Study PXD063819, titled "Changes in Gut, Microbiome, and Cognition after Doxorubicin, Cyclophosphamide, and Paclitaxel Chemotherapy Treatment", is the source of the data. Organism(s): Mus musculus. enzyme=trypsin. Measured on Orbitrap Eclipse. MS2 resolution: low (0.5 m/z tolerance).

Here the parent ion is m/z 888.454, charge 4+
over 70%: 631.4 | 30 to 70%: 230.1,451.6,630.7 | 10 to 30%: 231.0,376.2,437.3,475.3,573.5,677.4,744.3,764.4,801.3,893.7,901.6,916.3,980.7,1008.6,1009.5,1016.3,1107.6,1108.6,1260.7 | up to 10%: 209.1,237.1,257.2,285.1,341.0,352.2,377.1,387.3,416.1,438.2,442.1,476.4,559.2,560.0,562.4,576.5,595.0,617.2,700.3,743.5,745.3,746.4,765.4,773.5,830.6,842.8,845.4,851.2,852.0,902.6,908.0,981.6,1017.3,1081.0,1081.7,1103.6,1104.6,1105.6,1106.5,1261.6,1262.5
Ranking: {"(+229.16)-WK(+229.16)QPFDPENTEEAEFHVDESTTVK(+229.16)": 0.99}
Modified residues: a TMT 6/10/11-plex tag on the N-terminus, a TMT 6/10/11-plex tag on K2 and a TMT 6/10/11-plex tag on K24
Matched intensity: 38%
Bond coverage: 13 of 23
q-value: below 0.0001
Protein's organism: Mus musculus
Measured neutral mass: 3549.787 Da
Stretches of unproven order: P4-F5, P7-A13, E14-H16, D18-E19
Assigned peaks:
m/z 376.2: y1
m/z 377.1: y1+i
m/z 387.3: b2^2
m/z 416.1: b1
m/z 451.6: b3^2
m/z 475.3: y2
m/z 573.5: b5^2
m/z 576.5: y3
m/z 630.7: b6^2
m/z 677.4: y4
m/z 764.4: y5
m/z 773.5: b2
m/z 901.6: b3
m/z 902.6: b3+i
m/z 980.7: b12^2 or b4-H2O
m/z 1008.6: y7
m/z 1016.3: b13^2
m/z 1107.6: y8
m/z 1260.7: b6
m/z 1261.6: b6+i